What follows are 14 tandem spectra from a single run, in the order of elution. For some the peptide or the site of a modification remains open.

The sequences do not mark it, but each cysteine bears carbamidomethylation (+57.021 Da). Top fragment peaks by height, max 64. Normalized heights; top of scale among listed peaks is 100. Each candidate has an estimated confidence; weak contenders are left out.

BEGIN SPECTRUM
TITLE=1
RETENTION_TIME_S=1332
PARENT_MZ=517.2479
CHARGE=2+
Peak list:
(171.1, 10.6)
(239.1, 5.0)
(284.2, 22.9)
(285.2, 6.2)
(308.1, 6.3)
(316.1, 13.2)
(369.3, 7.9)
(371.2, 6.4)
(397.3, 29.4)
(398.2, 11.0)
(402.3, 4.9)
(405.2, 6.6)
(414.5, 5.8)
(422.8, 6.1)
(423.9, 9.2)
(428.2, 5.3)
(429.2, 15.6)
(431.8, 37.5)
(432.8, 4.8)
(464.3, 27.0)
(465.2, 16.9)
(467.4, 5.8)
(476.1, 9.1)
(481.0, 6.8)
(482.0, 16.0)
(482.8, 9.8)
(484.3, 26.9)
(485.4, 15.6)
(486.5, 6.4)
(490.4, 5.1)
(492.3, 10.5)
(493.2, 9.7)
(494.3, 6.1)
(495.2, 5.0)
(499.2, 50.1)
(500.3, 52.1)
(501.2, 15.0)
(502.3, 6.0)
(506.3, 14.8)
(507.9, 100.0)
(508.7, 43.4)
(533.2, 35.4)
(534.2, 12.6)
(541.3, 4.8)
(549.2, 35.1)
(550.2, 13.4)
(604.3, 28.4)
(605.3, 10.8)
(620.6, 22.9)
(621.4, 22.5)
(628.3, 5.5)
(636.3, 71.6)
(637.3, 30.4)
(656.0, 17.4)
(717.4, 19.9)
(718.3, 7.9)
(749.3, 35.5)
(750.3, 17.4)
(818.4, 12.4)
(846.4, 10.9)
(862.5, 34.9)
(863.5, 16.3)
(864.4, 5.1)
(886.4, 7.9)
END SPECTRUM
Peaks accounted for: y4 at 476.1, y5 at 533.2, y6 at 604.3, y7 at 717.4, y8 at 846.4, y8++ at 423.9, b3 at 316.1, b4 at 429.2, b5 at 500.3, b9 at 886.4, parent-H2O++ at 507.9, b5 M+1 at 501.2, y5 M+1 at 534.2, y6 M+1 at 605.3, y7 M+1 at 718.3
Top hit: DAELAGEEAK via the M+1 peak - almost certain, 99%
Modified residues: none; Observed mass: 1032.481 Da (M+1 peak)

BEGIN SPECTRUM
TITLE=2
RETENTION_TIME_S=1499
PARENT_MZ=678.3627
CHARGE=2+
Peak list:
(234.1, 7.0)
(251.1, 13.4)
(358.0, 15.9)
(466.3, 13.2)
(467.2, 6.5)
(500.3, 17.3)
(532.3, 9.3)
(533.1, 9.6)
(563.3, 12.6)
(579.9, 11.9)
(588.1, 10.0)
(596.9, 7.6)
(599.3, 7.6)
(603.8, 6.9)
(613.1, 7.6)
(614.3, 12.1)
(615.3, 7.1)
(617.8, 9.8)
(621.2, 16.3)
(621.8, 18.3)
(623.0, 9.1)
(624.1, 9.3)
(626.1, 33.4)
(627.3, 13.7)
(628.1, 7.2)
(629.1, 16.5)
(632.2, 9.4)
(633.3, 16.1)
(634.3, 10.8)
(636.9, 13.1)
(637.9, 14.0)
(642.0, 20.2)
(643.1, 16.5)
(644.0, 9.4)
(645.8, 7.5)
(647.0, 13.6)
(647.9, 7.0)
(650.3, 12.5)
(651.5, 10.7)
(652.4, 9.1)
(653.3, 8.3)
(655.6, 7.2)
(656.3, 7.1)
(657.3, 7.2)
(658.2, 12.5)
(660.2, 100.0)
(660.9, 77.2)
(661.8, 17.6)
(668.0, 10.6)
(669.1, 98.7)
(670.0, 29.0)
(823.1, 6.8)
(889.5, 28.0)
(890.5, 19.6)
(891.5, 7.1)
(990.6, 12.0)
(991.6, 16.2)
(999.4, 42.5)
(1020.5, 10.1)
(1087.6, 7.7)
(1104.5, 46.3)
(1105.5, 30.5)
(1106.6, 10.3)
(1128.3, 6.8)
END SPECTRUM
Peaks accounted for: y2 at 234.1, y5 at 533.1, y6 at 632.2, y8 at 889.5, y9 at 990.6, y10 at 1104.5, y11++ at 621.2, b2 at 251.1, b4 at 466.3, b5 at 563.3, b9 at 1020.5, y10-NH3 at 1087.6, parent-H2O++ at 669.1, y8 M+1 at 890.5, y10 M+1 at 1105.5
Top hit: LHNTPCVVVTSK via the M+1 peak - almost certain, 99%
Modified residues: only the fixed ones; Observed mass: 1354.711 Da (M+1 peak)

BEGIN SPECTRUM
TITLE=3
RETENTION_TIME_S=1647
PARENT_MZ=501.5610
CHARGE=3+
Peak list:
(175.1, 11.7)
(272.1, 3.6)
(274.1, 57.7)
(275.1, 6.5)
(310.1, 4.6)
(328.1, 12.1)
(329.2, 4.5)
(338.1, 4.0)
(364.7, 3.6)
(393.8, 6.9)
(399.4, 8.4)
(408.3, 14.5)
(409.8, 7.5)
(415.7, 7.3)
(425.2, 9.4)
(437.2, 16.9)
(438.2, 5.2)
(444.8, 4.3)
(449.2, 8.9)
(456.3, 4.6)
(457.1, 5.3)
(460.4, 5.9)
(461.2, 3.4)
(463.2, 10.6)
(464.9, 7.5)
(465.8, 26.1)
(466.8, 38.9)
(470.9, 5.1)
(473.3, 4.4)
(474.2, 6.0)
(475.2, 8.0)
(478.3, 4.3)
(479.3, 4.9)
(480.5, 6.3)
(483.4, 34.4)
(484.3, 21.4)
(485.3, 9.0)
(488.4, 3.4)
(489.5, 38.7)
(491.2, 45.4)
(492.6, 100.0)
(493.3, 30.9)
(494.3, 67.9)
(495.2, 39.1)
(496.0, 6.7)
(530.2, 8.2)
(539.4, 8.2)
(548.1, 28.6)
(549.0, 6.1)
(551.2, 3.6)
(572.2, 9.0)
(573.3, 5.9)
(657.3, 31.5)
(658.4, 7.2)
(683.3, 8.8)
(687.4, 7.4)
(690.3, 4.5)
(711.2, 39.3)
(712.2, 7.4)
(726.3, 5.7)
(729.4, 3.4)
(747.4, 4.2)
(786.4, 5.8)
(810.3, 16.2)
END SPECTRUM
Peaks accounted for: y1 at 175.1, y2 at 338.1, y3 at 425.2, y4 at 572.2, y5 at 687.4, b8++ at 364.7, b9++ at 408.3, b10++ at 465.8, b11++ at 539.4, b5-H2O at 437.2, b9-H2O++ at 399.4, b11-H2O++ at 530.2
Top hit: GRPSGTDGSDFSYR via the M+1 peak - almost certain, 99%
Modified residues: none; Observed mass: 1501.661 Da (M+1 peak)

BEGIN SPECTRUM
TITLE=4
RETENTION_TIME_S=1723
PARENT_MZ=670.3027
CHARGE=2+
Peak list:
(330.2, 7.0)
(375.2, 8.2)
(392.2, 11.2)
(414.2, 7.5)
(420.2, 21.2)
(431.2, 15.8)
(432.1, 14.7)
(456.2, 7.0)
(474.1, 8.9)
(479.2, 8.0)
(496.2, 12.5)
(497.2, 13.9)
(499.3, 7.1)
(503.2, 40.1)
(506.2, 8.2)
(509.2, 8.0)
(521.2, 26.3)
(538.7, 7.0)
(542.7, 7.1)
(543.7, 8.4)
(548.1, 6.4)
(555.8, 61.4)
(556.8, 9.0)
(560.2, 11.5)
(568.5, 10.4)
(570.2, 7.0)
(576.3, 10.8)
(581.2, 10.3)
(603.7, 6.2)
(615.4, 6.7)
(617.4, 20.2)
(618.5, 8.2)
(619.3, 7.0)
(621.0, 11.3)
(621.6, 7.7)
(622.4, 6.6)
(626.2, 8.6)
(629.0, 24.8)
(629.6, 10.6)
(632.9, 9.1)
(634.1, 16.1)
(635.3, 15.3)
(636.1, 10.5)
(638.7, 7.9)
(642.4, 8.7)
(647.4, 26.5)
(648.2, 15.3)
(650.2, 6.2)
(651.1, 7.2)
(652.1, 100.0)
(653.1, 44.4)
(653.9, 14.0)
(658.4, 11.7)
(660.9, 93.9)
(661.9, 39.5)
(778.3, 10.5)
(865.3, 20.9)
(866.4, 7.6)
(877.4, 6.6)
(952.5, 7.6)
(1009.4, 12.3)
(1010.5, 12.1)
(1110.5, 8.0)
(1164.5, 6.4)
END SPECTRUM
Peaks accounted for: y3 at 431.2, y4 at 560.2, y5 at 647.4, y6 at 778.3, y7 at 865.3, y8 at 952.5, y9 at 1009.4, y10 at 1110.5, y10++ at 555.8, b3 at 330.2, b5 at 474.1, b11 at 1164.5, y3-NH3 at 414.2, b5-H2O at 456.2, parent-H2O++ at 660.9, y7 M+1 at 866.4
Top hit: DLTGSSMSEQQR via the M+1 peak - almost certain, 99%
Modified residues: none; Observed mass: 1338.591 Da (M+1 peak)

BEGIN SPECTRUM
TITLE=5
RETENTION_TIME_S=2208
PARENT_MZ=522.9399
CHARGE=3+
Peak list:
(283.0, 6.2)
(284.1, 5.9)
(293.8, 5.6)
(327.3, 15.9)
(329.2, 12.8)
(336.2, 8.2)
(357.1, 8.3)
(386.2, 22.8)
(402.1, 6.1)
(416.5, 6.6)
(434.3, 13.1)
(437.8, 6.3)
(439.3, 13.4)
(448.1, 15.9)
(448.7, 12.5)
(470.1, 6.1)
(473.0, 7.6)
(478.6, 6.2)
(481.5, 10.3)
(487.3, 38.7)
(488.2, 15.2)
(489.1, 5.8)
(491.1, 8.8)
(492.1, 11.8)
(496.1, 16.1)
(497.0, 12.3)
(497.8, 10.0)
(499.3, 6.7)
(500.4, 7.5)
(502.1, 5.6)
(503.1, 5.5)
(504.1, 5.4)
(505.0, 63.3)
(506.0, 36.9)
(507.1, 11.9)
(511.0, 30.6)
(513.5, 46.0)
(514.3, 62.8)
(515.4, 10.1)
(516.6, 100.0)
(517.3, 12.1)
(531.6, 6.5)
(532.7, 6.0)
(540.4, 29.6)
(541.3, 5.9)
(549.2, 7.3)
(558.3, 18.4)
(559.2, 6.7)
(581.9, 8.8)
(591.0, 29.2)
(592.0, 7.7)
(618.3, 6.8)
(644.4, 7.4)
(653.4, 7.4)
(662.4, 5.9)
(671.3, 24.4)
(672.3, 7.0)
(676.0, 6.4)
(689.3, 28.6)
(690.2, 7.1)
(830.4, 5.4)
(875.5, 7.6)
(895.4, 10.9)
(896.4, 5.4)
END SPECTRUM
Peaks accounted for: y3 at 386.2, y4 at 487.3, y5 at 558.3, y6 at 671.3, y6++ at 336.2, b8 at 895.4, b8++ at 448.1, b9++ at 505.0, b10++ at 540.4, b11++ at 591.0, y6-H2O at 653.4, b8-H2O++ at 439.3, b11-H2O++ at 581.9, parent-H2O+++ at 516.6, y4 M+1 at 488.2, y5 M+1 at 559.2, y6 M+1 at 672.3, b8 M+1 at 896.4
Top hit: DNQTIHSVLATPNR via the M+1 peak - more likely than not, 75%
Observed mass: 1565.798 Da (M+1 peak)

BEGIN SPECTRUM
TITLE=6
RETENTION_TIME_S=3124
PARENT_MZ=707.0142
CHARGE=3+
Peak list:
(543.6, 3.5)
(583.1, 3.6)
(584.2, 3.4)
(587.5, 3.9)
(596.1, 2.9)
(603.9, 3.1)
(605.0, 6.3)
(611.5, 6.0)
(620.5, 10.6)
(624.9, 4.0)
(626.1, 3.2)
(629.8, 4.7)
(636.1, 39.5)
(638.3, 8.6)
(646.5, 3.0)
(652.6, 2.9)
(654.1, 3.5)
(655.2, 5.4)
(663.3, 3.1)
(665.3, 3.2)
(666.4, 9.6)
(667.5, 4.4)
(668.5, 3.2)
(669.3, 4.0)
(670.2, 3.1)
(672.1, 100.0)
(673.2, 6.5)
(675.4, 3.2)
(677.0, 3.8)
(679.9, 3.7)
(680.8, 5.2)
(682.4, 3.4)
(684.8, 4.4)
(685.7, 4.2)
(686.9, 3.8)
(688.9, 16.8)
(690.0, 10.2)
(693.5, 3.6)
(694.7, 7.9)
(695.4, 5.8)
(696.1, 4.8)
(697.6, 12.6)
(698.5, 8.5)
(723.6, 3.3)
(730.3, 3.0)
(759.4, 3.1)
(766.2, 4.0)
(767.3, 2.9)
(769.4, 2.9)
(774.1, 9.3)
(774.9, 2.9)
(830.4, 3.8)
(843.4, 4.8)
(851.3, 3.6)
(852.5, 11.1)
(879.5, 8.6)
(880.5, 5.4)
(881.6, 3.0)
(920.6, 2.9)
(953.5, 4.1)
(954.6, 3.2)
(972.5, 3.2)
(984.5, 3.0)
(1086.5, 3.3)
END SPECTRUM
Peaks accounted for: y6 at 730.3, y7 at 843.4, y8 at 972.5, y11++ at 620.5, b8 at 879.5, b12++ at 638.3, b8 M+1 at 880.5
Top hit: DLETHAVLPGIEINDCGHK via the M+1 peak - almost certain, 99%
Modified residues: only the fixed ones; Observed mass: 2118.021 Da (M+1 peak)

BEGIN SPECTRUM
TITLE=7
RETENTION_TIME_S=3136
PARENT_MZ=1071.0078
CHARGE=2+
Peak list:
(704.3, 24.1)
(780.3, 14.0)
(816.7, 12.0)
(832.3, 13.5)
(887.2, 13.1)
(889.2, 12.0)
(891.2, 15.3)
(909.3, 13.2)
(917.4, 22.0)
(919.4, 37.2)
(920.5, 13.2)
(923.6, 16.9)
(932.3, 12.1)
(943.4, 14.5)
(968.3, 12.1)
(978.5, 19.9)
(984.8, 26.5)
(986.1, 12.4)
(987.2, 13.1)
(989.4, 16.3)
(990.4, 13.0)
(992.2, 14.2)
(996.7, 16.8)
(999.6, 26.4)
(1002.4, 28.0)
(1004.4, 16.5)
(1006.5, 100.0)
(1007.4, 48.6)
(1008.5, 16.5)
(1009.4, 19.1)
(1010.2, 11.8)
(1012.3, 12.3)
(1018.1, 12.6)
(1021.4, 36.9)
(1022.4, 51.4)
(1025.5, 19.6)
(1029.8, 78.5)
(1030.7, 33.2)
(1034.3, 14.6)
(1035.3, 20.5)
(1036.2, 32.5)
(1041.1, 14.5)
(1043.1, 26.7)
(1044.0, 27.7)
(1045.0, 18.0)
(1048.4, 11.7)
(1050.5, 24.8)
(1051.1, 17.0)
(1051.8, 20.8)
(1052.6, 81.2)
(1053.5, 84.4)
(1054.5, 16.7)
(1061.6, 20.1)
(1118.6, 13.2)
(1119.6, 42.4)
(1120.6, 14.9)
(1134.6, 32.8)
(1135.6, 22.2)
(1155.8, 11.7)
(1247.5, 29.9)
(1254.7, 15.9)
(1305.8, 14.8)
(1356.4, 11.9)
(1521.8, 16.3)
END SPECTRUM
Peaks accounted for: y6 at 704.3, y7 at 832.3, y8 at 919.4, y9 at 1006.5, y10 at 1119.6, b7 at 780.3, b9 at 1021.4, b10 at 1134.6, y9-NH3 at 989.4, parent-H2O++ at 1061.6, y8 M+1 at 920.5, y9-NH3 M+1 at 990.4, y9 M+1 at 1007.4, y10 M+1 at 1120.6, b10 M+1 at 1135.6
Top hit: AVANTYCQLLSSQSDNNVR via the M+1 peak - more likely than not, 65%; or AVANTYCQ(+0.98)LLSSQSDNNVR - less likely, 20%
Either deamidation, or the instrument picked a heavier isotope.
Observed mass: 2140.001 Da (M+1 peak)

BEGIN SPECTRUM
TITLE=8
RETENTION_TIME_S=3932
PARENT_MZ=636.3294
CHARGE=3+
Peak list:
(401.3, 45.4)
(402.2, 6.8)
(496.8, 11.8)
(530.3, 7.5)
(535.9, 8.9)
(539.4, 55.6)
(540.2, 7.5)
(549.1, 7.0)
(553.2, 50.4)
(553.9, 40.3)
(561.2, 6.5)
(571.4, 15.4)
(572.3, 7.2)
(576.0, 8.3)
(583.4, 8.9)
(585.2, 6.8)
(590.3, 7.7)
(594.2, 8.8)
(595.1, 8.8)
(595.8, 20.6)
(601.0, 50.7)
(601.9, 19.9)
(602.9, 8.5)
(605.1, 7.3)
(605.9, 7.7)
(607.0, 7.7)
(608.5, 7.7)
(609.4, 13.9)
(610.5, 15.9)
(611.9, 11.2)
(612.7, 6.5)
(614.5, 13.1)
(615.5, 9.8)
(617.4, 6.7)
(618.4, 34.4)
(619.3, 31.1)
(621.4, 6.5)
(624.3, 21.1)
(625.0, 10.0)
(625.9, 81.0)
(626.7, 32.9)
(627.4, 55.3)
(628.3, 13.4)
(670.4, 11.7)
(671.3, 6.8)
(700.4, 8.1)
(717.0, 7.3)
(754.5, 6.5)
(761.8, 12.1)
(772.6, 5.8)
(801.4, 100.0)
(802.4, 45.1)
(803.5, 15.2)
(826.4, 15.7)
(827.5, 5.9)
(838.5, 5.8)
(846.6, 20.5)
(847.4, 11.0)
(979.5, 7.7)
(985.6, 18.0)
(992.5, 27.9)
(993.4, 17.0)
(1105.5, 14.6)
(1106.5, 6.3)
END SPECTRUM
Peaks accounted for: y7 at 801.4, y7++ at 401.3, y10++ at 595.8, y13++ at 754.5, y15++ at 846.6, b9 at 992.5, b9++ at 496.8, b10 at 1105.5, b10++ at 553.2, y7 M+1 at 802.4, b9 M+1 at 993.4, b10 M+1 at 1106.5
Top hit: TILASETM(+15.99)EIPEEVTVK via the M+1 peak - more likely than not, 80%
Observed mass: 1905.966 Da (M+1 peak)

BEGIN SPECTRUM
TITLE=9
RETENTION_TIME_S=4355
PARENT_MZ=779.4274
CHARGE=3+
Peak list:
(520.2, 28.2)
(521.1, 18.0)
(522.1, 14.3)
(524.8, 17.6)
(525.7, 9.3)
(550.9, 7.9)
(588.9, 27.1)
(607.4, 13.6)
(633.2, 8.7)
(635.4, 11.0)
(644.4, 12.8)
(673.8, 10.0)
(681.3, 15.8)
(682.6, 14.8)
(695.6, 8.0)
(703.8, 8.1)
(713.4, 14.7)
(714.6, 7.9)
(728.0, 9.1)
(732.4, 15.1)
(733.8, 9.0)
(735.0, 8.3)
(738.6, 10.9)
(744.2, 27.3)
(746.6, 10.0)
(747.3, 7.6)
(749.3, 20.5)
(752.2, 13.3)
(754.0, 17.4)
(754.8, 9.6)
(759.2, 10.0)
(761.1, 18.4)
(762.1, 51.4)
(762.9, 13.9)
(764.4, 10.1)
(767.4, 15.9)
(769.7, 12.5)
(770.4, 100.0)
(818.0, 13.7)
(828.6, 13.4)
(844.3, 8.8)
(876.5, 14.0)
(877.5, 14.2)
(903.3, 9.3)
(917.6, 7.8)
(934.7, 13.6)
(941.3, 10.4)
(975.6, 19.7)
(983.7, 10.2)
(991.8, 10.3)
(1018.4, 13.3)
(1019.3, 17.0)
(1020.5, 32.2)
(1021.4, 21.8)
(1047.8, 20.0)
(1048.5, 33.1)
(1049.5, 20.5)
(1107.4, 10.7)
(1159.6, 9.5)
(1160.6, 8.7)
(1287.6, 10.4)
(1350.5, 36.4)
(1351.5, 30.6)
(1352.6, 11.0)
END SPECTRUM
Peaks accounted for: y6 at 749.3, y9 at 1048.5, y10++ at 588.9, y13++ at 746.6, y15++ at 877.5, y17++ at 983.7, y18++ at 1019.3, y19++ at 1047.8, b8 at 681.3, b9 at 844.3, b12 at 1159.6, b13 at 1287.6, b13++ at 644.4, y9 M+1 at 1049.5, b12 M+1 at 1160.6
Top hit: GALGAVLVYDVTKPTTFENIAR via the M+1 peak - highly likely, 90%
Modified residues: none; Observed mass: 2335.260 Da (M+1 peak)

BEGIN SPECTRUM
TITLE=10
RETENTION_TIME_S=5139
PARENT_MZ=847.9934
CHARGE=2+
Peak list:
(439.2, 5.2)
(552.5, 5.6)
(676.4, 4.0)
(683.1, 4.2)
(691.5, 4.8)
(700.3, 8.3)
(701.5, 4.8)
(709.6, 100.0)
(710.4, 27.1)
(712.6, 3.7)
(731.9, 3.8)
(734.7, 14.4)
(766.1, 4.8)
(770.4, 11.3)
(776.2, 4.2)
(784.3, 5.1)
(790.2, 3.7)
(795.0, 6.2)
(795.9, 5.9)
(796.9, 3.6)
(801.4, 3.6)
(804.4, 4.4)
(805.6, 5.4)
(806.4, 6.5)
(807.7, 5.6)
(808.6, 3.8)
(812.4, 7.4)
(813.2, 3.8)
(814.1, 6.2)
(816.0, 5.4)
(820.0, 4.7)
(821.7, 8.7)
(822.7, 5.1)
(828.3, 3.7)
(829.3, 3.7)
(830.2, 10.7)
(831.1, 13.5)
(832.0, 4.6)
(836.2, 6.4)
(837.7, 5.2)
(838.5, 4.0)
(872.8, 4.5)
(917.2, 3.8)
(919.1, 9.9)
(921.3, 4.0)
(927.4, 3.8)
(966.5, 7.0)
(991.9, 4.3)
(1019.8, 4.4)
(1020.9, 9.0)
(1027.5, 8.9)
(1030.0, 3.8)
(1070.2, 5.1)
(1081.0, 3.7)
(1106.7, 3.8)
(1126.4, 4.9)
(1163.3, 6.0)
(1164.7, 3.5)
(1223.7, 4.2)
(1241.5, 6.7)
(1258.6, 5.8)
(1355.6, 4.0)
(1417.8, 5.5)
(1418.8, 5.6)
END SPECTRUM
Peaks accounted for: y6 at 676.4, y7 at 805.6, y9 at 1019.8, y10 at 1106.7, y13 at 1417.8, y13++ at 709.6, y13-H2O++ at 700.3, y13 M+1 at 1418.8
Top hit: YIPLTSTLEGFVILK via the M+1 peak - almost certain, 98%
Modified residues: none; Observed mass: 1693.972 Da (M+1 peak)

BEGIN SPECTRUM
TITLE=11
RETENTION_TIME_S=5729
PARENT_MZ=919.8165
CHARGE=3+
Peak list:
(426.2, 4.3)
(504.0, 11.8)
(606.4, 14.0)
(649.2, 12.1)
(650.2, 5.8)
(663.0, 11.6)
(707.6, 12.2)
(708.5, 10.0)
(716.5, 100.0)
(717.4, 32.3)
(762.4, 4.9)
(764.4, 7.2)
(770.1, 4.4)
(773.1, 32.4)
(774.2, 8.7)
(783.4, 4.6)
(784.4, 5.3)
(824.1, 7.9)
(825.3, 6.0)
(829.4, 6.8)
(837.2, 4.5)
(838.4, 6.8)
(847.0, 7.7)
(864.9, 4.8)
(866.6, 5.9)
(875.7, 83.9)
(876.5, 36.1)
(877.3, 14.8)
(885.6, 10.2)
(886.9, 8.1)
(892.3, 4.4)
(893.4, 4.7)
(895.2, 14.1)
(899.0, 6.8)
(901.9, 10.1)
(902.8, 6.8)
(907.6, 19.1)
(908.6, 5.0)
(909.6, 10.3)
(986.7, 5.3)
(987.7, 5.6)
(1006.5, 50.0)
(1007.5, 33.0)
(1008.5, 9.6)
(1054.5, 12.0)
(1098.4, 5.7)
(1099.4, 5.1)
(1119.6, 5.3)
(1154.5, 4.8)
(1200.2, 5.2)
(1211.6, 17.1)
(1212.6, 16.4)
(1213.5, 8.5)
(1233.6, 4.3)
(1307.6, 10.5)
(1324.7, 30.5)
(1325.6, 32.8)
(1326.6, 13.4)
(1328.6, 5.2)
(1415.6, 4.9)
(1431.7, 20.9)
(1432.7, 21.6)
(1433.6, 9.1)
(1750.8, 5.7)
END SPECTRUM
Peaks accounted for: y6 at 649.2, y7 at 762.4, y8 at 909.6, y9 at 1006.5, y9++ at 504.0, y10 at 1119.6, y11 at 1233.6, y13 at 1431.7, y13++ at 716.5, y14++ at 773.1, y15++ at 829.4, y17++ at 986.7, y21++ at 1200.2, y24++ at 1328.6, b8 at 784.4, b10 at 1098.4, b11 at 1211.6, b11++ at 606.4, b12 at 1324.7, b12++ at 663.0, b16++ at 875.7, b19++ at 1054.5, y8-NH3 at 892.3, y13-H2O++ at 707.6, b12-NH3 at 1307.6, b16-H2O++ at 866.6, y6 M+1 at 650.2, y9 M+1 at 1007.5, b10 M+1 at 1099.4, b11 M+1 at 1212.6, y13 M+1 at 1432.7
Top hit: VGAEANLEQWLLPTNLPFITTGENK via the M+2 peak - almost certain, 99%
Modified residues: none; Observed mass: 2756.428 Da (M+2 peak)

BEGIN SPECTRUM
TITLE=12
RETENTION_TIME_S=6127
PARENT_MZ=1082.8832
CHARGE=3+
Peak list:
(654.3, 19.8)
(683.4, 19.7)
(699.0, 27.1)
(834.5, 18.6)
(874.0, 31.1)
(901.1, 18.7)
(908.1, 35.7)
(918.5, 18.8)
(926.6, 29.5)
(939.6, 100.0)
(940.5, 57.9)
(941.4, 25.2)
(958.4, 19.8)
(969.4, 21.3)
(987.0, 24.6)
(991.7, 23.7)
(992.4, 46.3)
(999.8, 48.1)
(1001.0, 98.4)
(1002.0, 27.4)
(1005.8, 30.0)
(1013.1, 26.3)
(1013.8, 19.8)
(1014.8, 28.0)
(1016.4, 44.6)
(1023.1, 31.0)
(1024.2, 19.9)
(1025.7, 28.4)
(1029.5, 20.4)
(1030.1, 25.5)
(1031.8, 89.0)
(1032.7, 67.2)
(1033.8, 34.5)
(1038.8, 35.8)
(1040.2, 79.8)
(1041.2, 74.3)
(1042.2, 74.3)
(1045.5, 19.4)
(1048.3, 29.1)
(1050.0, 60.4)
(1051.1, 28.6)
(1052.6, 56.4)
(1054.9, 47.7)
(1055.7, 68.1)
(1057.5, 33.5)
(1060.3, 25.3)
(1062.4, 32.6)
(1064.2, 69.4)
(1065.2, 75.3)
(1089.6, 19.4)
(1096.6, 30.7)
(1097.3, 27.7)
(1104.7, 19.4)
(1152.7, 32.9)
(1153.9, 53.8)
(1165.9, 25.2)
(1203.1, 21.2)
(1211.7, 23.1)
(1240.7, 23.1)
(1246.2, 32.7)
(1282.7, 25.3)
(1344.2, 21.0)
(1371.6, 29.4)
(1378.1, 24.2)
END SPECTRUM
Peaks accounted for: y10 at 939.6, y11 at 1052.6, y12 at 1165.9, b9 at 834.5, b20++ at 1040.2, b21++ at 1096.6, y7-NH3 at 683.4, y10 M+1 at 940.5
Top hit: GFDGGDAVDPTSLLTEECDVLIPAALGGVINK via the M+3 peak - about even, 60%
Observed mass: 3245.628 Da (M+3 peak)

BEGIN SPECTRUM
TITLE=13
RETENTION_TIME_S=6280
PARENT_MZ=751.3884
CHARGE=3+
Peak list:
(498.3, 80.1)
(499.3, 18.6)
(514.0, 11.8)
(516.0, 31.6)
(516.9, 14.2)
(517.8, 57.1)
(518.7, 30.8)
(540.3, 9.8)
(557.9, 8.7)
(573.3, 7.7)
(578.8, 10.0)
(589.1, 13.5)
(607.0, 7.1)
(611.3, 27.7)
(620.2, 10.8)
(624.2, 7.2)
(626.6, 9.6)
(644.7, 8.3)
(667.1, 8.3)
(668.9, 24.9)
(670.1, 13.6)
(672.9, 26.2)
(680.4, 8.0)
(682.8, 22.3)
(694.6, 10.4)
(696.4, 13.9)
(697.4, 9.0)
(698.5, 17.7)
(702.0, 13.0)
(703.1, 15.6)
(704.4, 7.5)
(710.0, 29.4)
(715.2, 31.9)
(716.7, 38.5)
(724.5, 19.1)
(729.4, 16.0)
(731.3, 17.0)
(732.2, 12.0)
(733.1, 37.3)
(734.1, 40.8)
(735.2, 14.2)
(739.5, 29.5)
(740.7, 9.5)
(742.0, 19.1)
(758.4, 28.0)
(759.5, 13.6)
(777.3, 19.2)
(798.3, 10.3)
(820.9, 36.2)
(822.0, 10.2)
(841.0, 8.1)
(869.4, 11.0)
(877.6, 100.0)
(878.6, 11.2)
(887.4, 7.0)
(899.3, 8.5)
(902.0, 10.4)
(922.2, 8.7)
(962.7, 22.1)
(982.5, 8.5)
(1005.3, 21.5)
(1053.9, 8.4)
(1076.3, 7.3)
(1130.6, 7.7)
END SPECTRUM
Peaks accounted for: y4 at 498.3, y5 at 611.3, y6 at 758.4, y7 at 887.4, y16++ at 962.7, b14++ at 820.9, b15++ at 877.6, b17++ at 982.5, b5-H2O at 540.3, b12++ or y11++ at 682.8, y4 M+1 at 499.3, y6 M+1 at 759.5
Top hit: DIVTESDQFSIEEFIPLLR via the M+1 peak - highly likely, 90%
Modified residues: none; Observed mass: 2251.143 Da (M+1 peak)

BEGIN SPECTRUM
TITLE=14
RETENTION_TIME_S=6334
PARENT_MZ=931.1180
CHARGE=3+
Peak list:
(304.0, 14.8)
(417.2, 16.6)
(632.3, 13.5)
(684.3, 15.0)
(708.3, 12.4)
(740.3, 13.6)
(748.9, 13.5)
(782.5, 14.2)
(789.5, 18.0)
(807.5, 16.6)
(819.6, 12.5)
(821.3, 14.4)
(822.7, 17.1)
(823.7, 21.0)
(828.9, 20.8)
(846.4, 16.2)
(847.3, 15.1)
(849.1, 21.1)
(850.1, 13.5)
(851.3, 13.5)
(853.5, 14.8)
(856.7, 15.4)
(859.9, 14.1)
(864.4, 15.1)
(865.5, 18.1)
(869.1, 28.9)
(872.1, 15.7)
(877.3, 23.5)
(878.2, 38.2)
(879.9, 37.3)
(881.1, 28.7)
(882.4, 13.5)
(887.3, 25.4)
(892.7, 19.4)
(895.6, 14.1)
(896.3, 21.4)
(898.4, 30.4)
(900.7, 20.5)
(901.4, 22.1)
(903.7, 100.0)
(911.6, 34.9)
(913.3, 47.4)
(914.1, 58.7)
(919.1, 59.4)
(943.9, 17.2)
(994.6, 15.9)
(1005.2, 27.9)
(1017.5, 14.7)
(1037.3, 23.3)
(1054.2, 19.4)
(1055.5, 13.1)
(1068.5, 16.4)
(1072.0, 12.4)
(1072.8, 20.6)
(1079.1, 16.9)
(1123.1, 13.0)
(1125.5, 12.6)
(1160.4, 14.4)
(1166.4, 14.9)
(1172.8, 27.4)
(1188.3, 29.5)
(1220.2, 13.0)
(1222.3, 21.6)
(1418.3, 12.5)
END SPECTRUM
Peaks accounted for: no assignments
Top hit: unidentified
Observed mass: 2790.332 Da

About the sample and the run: Only two runs are present: one labelled as a control and one labelled 'PDSSalt', probably a salt treatment or a different sample type. Digested with trypsin. Fragmented by CID. Low-resolution MS/MS; allow 0.5 m/z on fragment masses.